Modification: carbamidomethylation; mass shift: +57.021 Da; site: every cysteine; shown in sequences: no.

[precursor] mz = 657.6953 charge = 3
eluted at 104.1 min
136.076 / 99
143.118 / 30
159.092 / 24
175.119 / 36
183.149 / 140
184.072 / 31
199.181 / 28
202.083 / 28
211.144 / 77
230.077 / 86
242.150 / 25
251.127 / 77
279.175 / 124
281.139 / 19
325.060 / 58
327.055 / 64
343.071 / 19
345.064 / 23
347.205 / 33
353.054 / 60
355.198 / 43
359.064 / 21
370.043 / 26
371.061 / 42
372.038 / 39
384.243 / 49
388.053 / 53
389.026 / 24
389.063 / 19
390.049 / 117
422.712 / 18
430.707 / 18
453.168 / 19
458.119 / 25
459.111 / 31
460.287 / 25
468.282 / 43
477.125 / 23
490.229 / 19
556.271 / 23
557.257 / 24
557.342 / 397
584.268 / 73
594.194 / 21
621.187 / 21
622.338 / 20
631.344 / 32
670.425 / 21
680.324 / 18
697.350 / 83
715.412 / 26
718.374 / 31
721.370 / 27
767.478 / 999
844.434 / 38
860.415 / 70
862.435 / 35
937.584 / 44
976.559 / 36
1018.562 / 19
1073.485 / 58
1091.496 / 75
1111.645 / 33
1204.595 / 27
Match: NDPSGILYSSGIPLPIATR
Certainty: fairly confident
Calculated monoisotopic mass: 1970.0473 Da; Precursor error: +8.5 ppm; Share of listed intensity explained: 69%; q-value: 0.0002; Protein: U3 small nucleolar RNA-associated protein 22 (UTP22, P53254); Organism: Saccharomyces cerevisiae; Precursor neutral mass: 1970.064 Da; Order taken from the database: N1-D2, P3-I6, A17-T18
Fragment matches: imm. Y = 136.076, y1 = 175.119, int(IP-CO) = 183.149, a2 = 202.083, int(IP) = 211.144, b2 = 230.077, y5++ = 279.175, y3 = 347.205, int(PSGI) = 355.198, y7++ = 384.243, y4 = 460.287, int(PSGIL) = 468.282, a6 = 556.271, y5 = 557.342, b6 = 584.268, int(PSGILY) = 631.344, y6 = 670.425, b7-NH3 = 680.324, b7 = 697.350, y7 = 767.478, b8 = 860.415, y9 = 937.584, b11-H2O = 1073.485, b11 = 1091.496, y11 = 1111.645, b12 = 1204.595

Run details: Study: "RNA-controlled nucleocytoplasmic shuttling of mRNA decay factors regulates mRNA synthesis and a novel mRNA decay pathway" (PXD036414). Species of origin: Saccharomyces cerevisiae. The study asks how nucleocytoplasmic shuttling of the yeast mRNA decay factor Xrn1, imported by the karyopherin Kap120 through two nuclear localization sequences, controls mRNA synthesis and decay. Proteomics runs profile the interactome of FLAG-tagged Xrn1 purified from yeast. Sample conditions: treatment: anti-FLAG pull-down (bait Xrn1-FLAG); extract: SDS-PAGE in-gel tryptic digest. Proteins were subjected to digestion with trypsin. These are HCD spectra acquired on Q Exactive.